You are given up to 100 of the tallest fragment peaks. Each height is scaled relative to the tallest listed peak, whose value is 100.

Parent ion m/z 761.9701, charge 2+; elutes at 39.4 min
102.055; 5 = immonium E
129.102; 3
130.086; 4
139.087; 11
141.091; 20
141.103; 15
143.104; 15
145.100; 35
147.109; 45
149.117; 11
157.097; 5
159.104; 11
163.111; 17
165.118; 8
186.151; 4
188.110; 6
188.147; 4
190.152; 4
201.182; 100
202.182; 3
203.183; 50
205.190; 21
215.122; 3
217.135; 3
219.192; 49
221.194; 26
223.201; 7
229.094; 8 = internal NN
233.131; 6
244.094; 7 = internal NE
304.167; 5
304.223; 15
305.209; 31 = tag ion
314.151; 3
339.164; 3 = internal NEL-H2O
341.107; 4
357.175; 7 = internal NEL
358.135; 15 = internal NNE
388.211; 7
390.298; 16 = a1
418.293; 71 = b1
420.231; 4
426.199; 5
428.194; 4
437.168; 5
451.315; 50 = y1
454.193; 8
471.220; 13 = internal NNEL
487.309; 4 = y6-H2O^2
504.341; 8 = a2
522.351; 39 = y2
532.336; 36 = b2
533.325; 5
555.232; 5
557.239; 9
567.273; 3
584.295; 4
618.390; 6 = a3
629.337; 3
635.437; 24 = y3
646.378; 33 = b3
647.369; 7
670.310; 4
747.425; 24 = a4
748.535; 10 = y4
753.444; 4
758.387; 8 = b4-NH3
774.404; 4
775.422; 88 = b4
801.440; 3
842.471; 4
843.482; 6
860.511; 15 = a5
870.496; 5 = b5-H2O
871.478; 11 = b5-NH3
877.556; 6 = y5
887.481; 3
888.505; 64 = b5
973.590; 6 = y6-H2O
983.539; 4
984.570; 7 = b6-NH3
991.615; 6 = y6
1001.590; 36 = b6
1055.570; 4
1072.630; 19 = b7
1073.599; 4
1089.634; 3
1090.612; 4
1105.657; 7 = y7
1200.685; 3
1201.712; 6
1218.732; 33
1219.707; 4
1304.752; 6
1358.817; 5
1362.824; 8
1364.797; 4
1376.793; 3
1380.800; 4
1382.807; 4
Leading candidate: (itraq8)-LNNELLAK(itraq8) [99%]
PTMs: an iTRAQ 8-plex tag on the N-terminus and an iTRAQ 8-plex tag on K8
Theoretical neutral mass: 1521.9340 Da
Explained intensity: 49%
Residues whose order the peaks leave open: none

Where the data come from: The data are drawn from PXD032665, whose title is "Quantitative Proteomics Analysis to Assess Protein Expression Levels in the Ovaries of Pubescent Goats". Sample organism: Capra hircus. Experimental condition: strain: Anhui white goat; material: ovary; itraq mix: prepubertal and pubertal ovaries. enzyme=trypsin. The mass spectrometer was Q Exactive HF.